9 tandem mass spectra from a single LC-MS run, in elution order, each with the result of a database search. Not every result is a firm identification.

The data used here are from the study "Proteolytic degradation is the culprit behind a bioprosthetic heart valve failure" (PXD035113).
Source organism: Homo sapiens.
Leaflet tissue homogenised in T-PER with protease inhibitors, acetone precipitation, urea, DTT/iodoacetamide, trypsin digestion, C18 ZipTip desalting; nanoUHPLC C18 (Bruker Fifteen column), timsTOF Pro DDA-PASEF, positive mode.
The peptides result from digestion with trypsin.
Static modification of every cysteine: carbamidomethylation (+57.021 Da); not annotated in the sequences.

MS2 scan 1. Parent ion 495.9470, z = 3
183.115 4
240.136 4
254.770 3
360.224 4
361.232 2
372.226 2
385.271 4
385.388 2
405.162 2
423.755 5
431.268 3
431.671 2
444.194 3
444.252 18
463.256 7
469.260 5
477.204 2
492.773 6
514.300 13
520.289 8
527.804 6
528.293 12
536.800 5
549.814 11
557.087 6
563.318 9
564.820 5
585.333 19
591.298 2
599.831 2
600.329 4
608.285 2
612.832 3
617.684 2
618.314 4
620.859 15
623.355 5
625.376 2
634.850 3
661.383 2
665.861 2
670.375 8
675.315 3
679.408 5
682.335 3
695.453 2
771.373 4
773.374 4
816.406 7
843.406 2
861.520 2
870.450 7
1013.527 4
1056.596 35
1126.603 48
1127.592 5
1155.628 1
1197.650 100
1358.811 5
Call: LRRPGGSYPAAAAAK (prob. 99%)
Source protein: Latent-transforming growth factor beta-binding protein 2 (LTBP2, Q14767)
Residues: 53-67
Organism: Homo sapiens
Order not shown by the fragments: L1-Y8
Interpreted peaks:
m/z 240.136: int. PAA
m/z 360.224: y4+
m/z 431.268: y5+
m/z 444.252: b8++
m/z 492.773: b9++
m/z 528.293: b10++
m/z 599.831: y13-H2O++
m/z 634.850: b13++
m/z 670.375: b14++
m/z 870.450: b8-NH3+
m/z 1126.603: b11+
m/z 1197.650: b12+

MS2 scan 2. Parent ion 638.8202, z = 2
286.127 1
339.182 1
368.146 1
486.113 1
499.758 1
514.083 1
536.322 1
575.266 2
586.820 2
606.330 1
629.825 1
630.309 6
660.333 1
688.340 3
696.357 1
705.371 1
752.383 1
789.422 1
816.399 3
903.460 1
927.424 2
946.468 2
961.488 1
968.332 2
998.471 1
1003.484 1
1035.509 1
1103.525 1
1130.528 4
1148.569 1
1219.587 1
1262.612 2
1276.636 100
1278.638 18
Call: RAESMLQQADK (prob. 90%)
Source protein: Plastin-3 (PLS3, P13797)
Residues: 336-346
Organism: Homo sapiens
Order not shown by the fragments: R1-M5, Q8-D10
Interpreted peaks:
m/z 339.182: b3-H2O+
m/z 575.266: b5+
m/z 629.825: p-H2O++
m/z 630.309: p-NH3++
m/z 688.340: b6+
m/z 816.399: b7+
m/z 927.424: b8-NH3+
m/z 998.471: b9-NH3+
m/z 1103.525: y10-NH3+
m/z 1130.528: b10+
m/z 1276.636: p+

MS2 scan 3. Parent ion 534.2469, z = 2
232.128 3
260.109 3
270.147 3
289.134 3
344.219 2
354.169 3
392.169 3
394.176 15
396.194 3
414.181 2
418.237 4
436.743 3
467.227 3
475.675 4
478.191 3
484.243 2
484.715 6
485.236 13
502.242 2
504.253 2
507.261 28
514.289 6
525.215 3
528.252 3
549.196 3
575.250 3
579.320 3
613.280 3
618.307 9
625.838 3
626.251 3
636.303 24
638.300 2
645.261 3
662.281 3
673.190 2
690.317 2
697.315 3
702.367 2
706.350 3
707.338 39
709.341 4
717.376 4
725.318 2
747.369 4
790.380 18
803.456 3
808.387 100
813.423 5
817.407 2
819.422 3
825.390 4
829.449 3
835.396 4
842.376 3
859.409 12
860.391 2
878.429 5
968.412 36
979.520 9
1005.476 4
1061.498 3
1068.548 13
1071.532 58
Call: VCTAELSCK (prob. 99%)
Source protein: Proteoglycan 4 (PRG4, Q92954)
Residues: 63-71
Organism: Homo sapiens
Order not shown by the fragments: S7-K9
Interpreted peaks:
m/z 260.109: b2+
m/z 289.134: y2-H2O+
m/z 354.169: y6++
m/z 394.176: y3+
m/z 414.181: b4-H2O+
m/z 484.715: y8++
m/z 507.261: y4+
m/z 636.303: y5+
m/z 690.317: y6-NH3+
m/z 707.338: y6+
m/z 790.380: y7-H2O+
m/z 808.387: y7+
m/z 968.412: y8+

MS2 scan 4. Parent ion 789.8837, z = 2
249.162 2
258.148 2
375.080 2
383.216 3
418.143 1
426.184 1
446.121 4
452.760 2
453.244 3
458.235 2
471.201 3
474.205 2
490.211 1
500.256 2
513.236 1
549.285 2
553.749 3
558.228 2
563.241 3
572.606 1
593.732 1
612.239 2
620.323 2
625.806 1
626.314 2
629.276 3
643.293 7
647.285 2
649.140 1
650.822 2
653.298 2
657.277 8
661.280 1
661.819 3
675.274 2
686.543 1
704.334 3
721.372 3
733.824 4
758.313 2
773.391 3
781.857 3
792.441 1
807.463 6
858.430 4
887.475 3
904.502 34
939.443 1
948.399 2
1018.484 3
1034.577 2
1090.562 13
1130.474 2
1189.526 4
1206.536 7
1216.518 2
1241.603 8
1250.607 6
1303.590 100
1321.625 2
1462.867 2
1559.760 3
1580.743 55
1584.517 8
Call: GTVACGEPPVVEHAR (prob. 90%)
Source protein: Aggrecan core protein (ACAN, P16112)
Residues: 2443-2457
Organism: Homo sapiens
Order not shown by the fragments: G1-V3, G6-E7, P9-E12, H13-R15
Interpreted peaks:
m/z 258.148: b3+
m/z 383.216: y3+
m/z 418.143: int. ACGE
m/z 452.760: y8++
m/z 471.201: b5-H2O+
m/z 625.806: y11++
m/z 647.285: a7+
m/z 657.277: b7-H2O+
m/z 675.274: b7+
m/z 807.463: y7+
m/z 887.475: y8-NH3+
m/z 904.502: y8+
m/z 1090.562: y10+
m/z 1250.607: y11+
m/z 1321.625: y12+
Probable second peptide in the scan: LYPTSCHTACTLR, 2+, precursor 790.37. Ions: y4+ 549.285, y5+ 620.323, y6+ 721.372, y7+ 858.430, y10+ 1206.536, y11+ 1303.590

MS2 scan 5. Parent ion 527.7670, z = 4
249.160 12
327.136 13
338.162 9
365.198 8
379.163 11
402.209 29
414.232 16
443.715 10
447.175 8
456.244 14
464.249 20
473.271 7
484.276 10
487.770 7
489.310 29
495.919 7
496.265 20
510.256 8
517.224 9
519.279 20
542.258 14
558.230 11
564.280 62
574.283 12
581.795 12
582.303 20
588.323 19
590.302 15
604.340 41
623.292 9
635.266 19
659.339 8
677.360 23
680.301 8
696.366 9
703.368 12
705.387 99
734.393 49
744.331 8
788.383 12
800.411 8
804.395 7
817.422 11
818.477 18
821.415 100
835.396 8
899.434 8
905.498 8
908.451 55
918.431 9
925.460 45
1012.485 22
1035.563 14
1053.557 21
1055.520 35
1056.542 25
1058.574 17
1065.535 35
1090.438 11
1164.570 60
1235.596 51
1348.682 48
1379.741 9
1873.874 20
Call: YIQKPDNSPCSITDSVKR (prob. 90%)
Source protein: Target of Nesh-SH3 (ABI3BP, Q7Z7G0)
Residues: 798-815
Organism: Homo sapiens
Order not shown by the fragments: Y1-K4, P5-S8, S15-R18
Interpreted peaks:
m/z 249.160: a2+
m/z 489.310: y4+
m/z 581.795: y10++
m/z 604.340: y5+
m/z 705.387: y6+
m/z 744.331: b13-NH3++
m/z 788.383: y14++
m/z 818.477: y7+
m/z 905.498: y8+
m/z 1065.535: y9+
Probable second peptide in the scan: FSSGITGCVK, 2+, precursor 528.26. Ions: b4+ 379.163, y5+ 564.280, y6+ 677.360, y8+ 821.415, y9+ 908.451

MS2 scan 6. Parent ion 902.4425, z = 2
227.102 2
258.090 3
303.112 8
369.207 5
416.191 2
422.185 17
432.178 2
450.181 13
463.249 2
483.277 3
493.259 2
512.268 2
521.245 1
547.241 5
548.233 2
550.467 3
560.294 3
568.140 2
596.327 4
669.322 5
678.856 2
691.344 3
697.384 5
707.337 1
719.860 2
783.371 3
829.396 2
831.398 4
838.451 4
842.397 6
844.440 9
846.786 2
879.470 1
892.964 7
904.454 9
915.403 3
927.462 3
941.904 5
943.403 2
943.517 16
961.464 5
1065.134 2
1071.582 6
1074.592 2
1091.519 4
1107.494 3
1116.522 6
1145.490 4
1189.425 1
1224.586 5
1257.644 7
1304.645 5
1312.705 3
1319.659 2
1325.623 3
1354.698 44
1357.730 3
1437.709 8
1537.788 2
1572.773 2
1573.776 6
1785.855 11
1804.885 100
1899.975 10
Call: MGNFPWQVFTNIHGR (prob. 99%)
Source protein: Complement C1r subcomponent (C1R, P00736)
Residues: 472-486
Organism: Homo sapiens
Order not shown by the fragments: M1-N3, N11-H13, G14-R15
Interpreted peaks:
m/z 303.112: b3+
m/z 416.191: int. GNFP
m/z 422.185: a4+
m/z 432.178: b4-H2O+
m/z 450.181: b4+
m/z 463.249: y8-H2O++
m/z 547.241: b5+
m/z 596.327: y5+
m/z 697.384: y6+
m/z 844.440: y7+
m/z 943.403: b8-NH3+
m/z 943.517: y8+
m/z 1071.582: y9+
m/z 1107.494: b9+
m/z 1257.644: y10+
m/z 1354.698: y11+
m/z 1572.773: b13+

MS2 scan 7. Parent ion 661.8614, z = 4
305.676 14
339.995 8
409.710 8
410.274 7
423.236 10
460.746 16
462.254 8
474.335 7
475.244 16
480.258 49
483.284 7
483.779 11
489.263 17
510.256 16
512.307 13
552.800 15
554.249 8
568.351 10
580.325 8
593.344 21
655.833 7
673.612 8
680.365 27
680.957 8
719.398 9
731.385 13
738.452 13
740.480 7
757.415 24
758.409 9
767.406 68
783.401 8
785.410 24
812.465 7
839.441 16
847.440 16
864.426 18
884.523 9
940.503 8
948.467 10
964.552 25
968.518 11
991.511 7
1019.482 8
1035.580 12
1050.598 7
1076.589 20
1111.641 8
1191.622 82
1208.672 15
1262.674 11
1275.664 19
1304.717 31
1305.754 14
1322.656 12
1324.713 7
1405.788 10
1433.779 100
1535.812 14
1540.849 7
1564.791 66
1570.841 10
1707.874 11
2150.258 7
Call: ELQGFIPPLTDLLNGLKMGRFER (prob. 60%)
Interpreted peaks:
m/z 462.254: y7++
m/z 767.406: b7-H2O+
m/z 785.410: b7+
m/z 1035.580: y18++
m/z 1324.713: b12+
m/z 1433.779: y12+
Probable second peptide in the scan: SLSGPREHIVDLEMLTVSSIGTFR, 4+, precursor 661.85. Ions: y3+ 423.236, y4+ 480.258, y5+ 593.344, b8+ 864.426, b10+ 1076.589

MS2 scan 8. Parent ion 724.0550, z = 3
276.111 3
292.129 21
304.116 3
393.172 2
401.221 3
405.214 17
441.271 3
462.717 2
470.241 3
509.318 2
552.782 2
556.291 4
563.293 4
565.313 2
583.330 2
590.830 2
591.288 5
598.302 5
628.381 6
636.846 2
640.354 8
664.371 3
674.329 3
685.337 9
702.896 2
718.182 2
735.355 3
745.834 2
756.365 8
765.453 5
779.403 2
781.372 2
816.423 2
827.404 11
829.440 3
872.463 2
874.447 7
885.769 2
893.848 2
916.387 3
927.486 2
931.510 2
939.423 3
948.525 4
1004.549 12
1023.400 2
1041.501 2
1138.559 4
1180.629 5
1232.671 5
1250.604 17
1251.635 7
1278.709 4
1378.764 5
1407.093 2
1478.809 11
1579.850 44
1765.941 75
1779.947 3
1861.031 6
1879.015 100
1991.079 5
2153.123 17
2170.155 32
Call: YQIWTTVVDWIHPDLKR (prob. 90%)
Source protein: Complement factor I (CFI, P05156)
Residues: 390-406
Organism: Homo sapiens
Order not shown by the fragments: Y1-Q2, T6-V7, V8-H12, P13-R17
Interpreted peaks:
m/z 292.129: b2+
m/z 401.221: int. IWT
m/z 405.214: b3+
m/z 563.293: a4+
m/z 591.288: b4+
m/z 628.381: y5+
m/z 674.329: b5-H2O+
m/z 874.447: b7-H2O+
m/z 931.510: y15-NH3++
m/z 1278.709: y10+
m/z 1478.809: y12+
m/z 1579.850: y13+
m/z 1765.941: y14+
m/z 1861.031: y15-H2O+
m/z 1879.015: y15+
m/z 2170.155: p+

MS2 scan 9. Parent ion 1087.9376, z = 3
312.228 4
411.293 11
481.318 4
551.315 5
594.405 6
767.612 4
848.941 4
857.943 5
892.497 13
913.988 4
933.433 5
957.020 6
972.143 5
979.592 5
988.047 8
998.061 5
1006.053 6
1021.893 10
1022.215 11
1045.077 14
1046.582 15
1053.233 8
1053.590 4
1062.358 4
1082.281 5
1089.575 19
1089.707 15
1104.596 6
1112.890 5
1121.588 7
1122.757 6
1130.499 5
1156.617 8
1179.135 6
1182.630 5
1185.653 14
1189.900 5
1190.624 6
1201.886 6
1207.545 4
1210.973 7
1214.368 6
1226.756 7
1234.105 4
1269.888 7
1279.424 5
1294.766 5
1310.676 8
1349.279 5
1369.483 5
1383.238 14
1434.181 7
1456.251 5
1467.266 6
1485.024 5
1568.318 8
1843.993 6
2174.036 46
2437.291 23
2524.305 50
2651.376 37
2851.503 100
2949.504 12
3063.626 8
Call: VVLVSLQSGYLFIQTDKTIYTPGSTVLYR (prob. 90%)
Source protein: Complement C3 (C3, P01024)
Residues: 120-148
Organism: Homo sapiens
Order not shown by the fragments: S5-L6, Q7-Y10, L11-Q14, T15-I19, Y20-T21, P22-R29
Interpreted peaks:
m/z 312.228: b3+
m/z 411.293: b4+
m/z 848.941: y15-H2O++
m/z 857.943: y15++
m/z 892.497: y8+
m/z 988.047: b18-H2O++
m/z 1045.077: b19-NH3++
m/z 1046.582: b10+
m/z 1053.590: b19++
m/z 1156.617: y10+
m/z 1185.653: b21++
m/z 1467.266: y26-NH3++
m/z 2651.376: y23+
m/z 2851.503: y25+
m/z 3063.626: y27+